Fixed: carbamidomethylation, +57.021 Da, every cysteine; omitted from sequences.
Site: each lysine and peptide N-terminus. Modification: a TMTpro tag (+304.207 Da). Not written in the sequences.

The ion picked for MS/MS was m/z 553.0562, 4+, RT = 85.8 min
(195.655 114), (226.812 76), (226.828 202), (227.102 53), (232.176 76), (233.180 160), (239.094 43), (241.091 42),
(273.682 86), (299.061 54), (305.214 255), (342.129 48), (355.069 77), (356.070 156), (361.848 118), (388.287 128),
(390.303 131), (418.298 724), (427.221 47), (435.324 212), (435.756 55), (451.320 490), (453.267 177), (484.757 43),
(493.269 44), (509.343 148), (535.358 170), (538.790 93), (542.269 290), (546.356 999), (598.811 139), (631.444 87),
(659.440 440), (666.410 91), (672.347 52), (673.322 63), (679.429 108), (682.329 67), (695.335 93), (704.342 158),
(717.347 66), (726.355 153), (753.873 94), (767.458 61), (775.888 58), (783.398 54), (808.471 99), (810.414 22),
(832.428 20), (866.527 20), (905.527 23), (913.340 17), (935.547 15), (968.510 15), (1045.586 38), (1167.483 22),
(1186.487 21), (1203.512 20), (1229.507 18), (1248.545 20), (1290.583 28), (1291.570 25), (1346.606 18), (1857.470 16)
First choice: IQLVGDDLFVTNTK with a calcium ion in place of two protons (+37.947 Da); the site is not settled [90%]
Precursor neutral mass: 2208.196 Da
Identified fragments:
- 305.21: tag ion
- 390.30: a1
- 418.30: b1
- 451.32: y1
- 546.36: b2
- 631.44: a3
- 659.44: b3
- 666.41: y3
- 717.35: y10-H2O++
- 726.36: y10++
- 767.46: y4
- 775.89: y11++
- 832.43: y12++
- 866.53: y5
- 968.51: b6

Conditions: Protein cleavage by trypsin. The mass spectrometer used for acquisition was Orbitrap Fusion Lumos.